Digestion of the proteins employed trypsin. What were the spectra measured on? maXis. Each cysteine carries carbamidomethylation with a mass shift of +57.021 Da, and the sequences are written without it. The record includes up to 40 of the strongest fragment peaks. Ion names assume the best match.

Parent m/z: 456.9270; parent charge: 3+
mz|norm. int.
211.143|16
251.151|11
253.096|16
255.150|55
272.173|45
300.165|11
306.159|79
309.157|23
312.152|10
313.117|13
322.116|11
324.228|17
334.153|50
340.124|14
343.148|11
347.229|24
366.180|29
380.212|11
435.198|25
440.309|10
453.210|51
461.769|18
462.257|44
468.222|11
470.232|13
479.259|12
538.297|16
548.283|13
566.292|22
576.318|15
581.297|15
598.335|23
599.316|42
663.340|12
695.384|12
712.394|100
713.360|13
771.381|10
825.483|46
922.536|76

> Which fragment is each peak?
y3 +SLK	347.229
y4 +D	462.257
y5 +H	599.316
y5++	300.165
y6 +L	712.394
y7 +L	825.483
y8 +P	922.536
y8++	461.769
b2 +FW	334.153
y5-H2O	581.297
y6-NH3	695.384
a2	306.159
int. LP	211.143
int. LH	251.151
int. HD	253.096
int. HDS-H2O	322.116
int. LPL	324.228
int. HDS	340.124
int. LHD	366.180
int. LHDS	453.210
int. LLHD	479.259
int. PLLHD	576.318

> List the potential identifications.
FWLPLLHDSLK (99%)